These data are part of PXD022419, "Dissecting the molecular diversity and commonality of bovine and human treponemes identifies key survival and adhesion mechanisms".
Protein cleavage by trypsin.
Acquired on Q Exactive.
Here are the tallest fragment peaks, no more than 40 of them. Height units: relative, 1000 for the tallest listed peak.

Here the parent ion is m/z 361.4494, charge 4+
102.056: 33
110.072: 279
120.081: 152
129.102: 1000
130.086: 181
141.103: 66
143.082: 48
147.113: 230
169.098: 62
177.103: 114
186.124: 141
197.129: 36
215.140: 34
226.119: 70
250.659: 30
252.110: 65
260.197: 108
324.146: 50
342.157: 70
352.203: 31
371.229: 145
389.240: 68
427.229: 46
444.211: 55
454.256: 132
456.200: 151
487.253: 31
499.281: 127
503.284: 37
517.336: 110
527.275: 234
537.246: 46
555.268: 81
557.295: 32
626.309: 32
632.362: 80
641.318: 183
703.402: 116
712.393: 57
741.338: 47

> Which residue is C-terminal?
K (lysine).

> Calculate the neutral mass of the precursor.
1441.768 Da = 4 × (m/z − 1.00728).

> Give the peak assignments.
147.113 y1, 260.197 y2, 389.240 y3, 517.336 y4, 632.362 y5, 703.402 y6, 352.203 y6^2+, 186.124 b2, 527.275 b5, 641.318 b6, 129.102 y1-18, 130.086 y1-17, 371.229 y3-18, 250.659 y4-17^2+, 169.098 b2-17, 226.119 b3-17, 499.281 a5, 252.110 internal HN, 342.157 internal GFH, 444.211 internal ADKE, 456.200 internal GFHN, 102.056 imm E, 110.072 imm H, 120.081 imm F

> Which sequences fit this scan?
GKGFHNVADKELK (0.99)

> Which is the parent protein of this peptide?
D-ribose ABC transporter substrate-binding protein (FUT82_10675, A0AAE6M819, Treponema phagedenis), residues 170 to 182 (other genes whose proteins hold it: 1).